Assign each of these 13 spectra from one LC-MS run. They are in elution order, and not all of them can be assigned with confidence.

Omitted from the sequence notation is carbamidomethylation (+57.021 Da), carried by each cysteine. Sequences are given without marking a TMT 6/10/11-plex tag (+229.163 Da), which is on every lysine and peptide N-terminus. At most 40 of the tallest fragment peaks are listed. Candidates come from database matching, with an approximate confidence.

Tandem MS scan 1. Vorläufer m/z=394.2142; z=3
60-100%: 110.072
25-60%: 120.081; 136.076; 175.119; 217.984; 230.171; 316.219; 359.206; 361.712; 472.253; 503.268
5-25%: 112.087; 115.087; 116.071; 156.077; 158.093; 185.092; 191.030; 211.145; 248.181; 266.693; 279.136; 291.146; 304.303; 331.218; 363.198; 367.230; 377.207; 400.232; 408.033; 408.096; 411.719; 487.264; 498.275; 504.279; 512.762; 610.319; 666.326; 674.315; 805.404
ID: ESGYRPSR (medium, 75%)
Annotation: y1 at 175.119; b1 at 359.206; b3 at 503.268; b4 at 666.326; b5++ at 411.719; y1-NH3 at 158.093; y4-NH3 at 498.275; b5-NH3 at 805.404; a1 at 331.218; imm. R-NH3 at 112.087; imm. Y at 136.076; whole tag at 230.171

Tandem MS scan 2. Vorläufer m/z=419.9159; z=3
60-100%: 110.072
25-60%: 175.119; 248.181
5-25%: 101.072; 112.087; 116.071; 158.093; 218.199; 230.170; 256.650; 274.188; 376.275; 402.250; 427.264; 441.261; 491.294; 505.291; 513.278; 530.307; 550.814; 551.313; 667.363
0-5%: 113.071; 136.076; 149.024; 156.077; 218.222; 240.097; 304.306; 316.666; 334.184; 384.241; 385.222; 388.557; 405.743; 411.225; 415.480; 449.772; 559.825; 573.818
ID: unidentified

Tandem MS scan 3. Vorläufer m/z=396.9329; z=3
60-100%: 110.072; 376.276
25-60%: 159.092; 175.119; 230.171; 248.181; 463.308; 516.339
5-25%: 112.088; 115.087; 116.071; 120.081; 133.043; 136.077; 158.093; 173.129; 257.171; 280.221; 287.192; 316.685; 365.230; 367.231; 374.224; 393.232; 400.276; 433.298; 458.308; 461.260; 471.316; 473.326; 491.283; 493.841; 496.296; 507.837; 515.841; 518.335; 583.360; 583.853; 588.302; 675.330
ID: KLTGGVR (very low, 30%); or GTKGLVR (very low, 5%)
Annotation (best match): y1 at 175.119; b5++ at 458.308; b6++ at 507.837; y1-NH3 at 158.093; imm. R-NH3 at 112.088; whole tag at 230.171

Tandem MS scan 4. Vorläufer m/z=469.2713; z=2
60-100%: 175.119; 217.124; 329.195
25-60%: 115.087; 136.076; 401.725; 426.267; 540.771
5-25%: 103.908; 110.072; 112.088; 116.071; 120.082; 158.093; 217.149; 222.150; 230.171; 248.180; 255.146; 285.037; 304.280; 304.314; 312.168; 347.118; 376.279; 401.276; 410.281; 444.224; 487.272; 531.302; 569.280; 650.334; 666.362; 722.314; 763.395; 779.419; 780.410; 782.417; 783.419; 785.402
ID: no reliable match

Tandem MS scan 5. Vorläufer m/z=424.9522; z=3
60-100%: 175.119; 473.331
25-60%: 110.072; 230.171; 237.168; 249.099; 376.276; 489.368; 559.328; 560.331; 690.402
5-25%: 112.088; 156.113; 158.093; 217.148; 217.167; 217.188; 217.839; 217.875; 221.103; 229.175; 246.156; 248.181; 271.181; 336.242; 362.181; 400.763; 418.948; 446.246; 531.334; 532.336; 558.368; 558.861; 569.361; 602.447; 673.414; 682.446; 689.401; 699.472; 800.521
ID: no confident match

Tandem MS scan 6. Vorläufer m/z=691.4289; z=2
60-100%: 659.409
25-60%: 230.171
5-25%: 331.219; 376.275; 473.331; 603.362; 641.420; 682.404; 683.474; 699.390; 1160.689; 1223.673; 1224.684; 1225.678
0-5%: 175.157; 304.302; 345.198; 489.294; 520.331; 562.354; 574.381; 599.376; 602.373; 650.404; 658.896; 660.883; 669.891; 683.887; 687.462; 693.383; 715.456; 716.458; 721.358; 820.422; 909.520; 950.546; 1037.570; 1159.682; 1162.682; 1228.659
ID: unknown

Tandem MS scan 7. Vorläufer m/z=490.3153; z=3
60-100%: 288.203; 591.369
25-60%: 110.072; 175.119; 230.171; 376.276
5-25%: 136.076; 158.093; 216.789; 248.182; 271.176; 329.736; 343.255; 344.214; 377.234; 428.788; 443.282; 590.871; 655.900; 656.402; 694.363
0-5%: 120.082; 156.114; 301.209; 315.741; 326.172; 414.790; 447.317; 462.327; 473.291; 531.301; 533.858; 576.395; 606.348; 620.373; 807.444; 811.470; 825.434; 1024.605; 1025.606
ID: AKPTPLDLR (fairly high, 85%)
Modifications: only the fixed ones
Annotation: y1 at 175.119; y2 at 288.203; y7 at 811.470; b1 at 301.209; b2++ at 329.736; b4++ at 428.788; b6++ at 533.858; b7++ at 591.369; y1-NH3 at 158.093; y2-NH3 at 271.176; PLD internal at 326.172; whole tag at 230.171

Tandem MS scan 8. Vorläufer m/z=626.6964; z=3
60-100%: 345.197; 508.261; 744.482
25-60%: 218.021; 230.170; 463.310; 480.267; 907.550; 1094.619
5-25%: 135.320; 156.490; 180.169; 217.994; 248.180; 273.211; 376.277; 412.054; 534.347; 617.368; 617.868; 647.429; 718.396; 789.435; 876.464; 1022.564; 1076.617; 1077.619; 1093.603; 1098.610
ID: none found
Seems to contain ions of: DYPLASK [z=2] - y1 at 376.277; y2 at 463.310; b2 at 508.261; y3 at 534.347; y4 at 647.429; b4 at 718.396; y5 at 744.482; b5 at 789.435; b6 at 876.464; y6 at 907.550

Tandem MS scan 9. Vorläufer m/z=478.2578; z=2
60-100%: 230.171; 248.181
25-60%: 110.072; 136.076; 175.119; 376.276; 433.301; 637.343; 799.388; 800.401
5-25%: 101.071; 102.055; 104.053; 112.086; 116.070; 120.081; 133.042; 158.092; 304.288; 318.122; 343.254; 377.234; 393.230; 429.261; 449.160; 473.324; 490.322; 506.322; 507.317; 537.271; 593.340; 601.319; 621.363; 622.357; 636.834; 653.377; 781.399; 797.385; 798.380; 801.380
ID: no confident match

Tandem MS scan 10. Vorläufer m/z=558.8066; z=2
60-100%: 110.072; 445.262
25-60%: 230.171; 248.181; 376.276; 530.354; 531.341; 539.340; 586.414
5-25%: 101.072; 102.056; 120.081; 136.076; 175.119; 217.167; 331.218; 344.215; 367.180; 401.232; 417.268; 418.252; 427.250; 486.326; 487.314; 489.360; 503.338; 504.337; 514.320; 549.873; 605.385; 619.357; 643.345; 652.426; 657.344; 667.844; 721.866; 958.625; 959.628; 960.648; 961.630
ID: no peptide assigned

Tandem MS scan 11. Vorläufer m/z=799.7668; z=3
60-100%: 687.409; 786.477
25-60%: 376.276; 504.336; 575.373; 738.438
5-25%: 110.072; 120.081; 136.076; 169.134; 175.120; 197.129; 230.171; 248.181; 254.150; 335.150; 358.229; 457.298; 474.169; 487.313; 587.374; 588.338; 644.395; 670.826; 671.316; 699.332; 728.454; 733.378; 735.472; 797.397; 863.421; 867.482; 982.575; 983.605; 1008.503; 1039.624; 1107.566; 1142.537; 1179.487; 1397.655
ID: no reliable match

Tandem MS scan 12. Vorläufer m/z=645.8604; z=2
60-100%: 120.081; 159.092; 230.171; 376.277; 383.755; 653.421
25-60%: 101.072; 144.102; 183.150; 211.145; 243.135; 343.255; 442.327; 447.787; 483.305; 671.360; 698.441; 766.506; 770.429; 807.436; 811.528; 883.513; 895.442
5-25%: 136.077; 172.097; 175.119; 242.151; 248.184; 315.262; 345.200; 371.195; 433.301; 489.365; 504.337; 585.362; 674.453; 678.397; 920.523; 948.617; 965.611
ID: none found

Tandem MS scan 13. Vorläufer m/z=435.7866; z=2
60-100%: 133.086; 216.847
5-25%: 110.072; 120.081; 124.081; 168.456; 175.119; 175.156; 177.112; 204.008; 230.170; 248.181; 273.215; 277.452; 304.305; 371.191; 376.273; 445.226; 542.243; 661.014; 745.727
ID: no peptide assigned

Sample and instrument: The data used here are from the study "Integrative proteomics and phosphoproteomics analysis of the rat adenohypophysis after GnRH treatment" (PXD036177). Origin (species): Rattus norvegicus. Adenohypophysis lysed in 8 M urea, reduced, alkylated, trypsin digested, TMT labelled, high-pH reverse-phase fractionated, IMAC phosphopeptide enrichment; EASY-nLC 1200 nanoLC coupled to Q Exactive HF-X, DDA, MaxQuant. Sample details: material: adenohypophysis; multiplexed conditions: negative control and GnRH (gonadorelin) treated. Protease used: trypsin. These are HCD spectra.